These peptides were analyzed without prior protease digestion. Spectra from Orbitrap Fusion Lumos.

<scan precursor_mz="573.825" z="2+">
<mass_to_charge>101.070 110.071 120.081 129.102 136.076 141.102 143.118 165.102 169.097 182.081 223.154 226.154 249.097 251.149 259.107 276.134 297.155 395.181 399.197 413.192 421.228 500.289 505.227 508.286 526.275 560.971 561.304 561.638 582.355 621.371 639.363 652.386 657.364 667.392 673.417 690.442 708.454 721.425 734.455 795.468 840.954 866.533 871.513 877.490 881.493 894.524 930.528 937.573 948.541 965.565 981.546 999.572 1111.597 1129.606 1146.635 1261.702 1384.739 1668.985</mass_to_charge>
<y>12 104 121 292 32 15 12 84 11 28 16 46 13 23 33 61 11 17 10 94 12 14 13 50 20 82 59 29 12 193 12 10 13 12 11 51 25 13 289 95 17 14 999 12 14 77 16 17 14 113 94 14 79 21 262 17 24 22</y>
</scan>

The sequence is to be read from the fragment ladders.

The neutral mass of the precursor (m/z 573.825, 2+) is 1145.635 Da.

y ions, from the C-terminus, starting at water plus a proton (19.018):
y1 182.081: +163.063 = Y
y 508.286: +326.205 = an unresolved gap
y 621.371: +113.085 = L/I
y 734.455: +113.084 = L/I
y 871.513: +137.058 = H
y 999.572: +128.059 = Q
Taking the last y ion from MH+ leaves 147.07 = F

Stepping through the b ions from the N-terminus, beginning from a proton (1.007):
b2 276.134: +275.127 = a gap consistent with F + Q, or K + M(+15.99)
b3 413.192: +137.058 = H
b4 526.275: +113.083 = L/I
b5 639.363: +113.088 = L/I
b6 795.468: +156.105 = R
b7 894.524: +99.056 = V
b8 965.565: +71.041 = A
Gap between the last b ion and the whole peptide (MH+, less water): 163.07 = Y

The spectrum matches FQHLLRVAY, whose calculated mass is 1145.635 Da. The masses do not tell L from I, so that choice is not read from the ladders.

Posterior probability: 0.99
Annotation: 101.070 imm Q, 110.071 imm H, 120.081 imm F, 136.076 imm Y, 182.081 y1, 223.154 internal HL-CO, 251.149 internal HL, 259.107 b2-NH3, 276.134 b2, 395.181 b3-H2O, 413.192 b3, 500.289 y8^2, 508.286 y4, 526.275 b4, 621.371 y5, 639.363 b5, 734.455 y6, 795.468 b6, 866.533 a7, 871.513 y7, 894.524 b7, 937.573 a8, 948.541 b8-NH3, 965.565 b8, 999.572 y8, 1146.635 prec